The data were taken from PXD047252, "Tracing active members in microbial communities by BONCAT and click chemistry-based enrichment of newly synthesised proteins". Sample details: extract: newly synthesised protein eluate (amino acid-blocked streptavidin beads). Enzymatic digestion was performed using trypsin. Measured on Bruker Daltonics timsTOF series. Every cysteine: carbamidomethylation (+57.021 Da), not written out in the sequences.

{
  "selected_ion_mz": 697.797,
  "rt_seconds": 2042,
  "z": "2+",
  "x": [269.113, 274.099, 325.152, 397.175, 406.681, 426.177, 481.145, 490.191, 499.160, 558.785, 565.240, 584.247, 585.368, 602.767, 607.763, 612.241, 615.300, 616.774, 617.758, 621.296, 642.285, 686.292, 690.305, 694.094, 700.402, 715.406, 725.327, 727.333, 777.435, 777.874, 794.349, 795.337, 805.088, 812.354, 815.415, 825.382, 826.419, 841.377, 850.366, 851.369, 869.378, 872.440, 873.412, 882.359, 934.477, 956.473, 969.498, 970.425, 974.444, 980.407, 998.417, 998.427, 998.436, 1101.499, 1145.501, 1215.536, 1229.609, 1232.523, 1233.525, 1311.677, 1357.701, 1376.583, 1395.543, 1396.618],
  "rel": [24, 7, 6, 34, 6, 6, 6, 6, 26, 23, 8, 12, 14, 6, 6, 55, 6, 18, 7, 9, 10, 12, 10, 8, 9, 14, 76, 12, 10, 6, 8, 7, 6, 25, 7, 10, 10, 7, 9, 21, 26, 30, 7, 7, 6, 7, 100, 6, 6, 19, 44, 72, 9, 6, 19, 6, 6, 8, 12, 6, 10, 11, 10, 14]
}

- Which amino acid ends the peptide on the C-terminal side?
  G, that is, glycine.

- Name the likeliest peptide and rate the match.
  HMDDIISGEFSSG - high

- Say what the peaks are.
  397.175 (y4); 406.681 (b7 2+); 481.145 (b4-H2O); 499.160 (b4); 584.247 (a5); 607.763 (b11-H2O 2+); 612.241 (b5); 616.774 (b11 2+); 725.327 (b6); 794.349 (b7-H2O); 812.354 (b7); 851.369 (b8-H2O); 869.378 (b8); 970.425 (a9); 980.407 (b9-H2O); 998.427 (b9); 1145.501 (b10); 1232.523 (b11); 1233.525 (b11 13C)

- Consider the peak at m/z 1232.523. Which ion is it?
  m/z 1232.523: b11, the first 11 residues (HMDDIISGEFS), charge 1+.

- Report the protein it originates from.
  Ketol-acid reductoisomerase (NADP(+)) (ilvC, P58256, Escherichia coli), residues 303 to 315.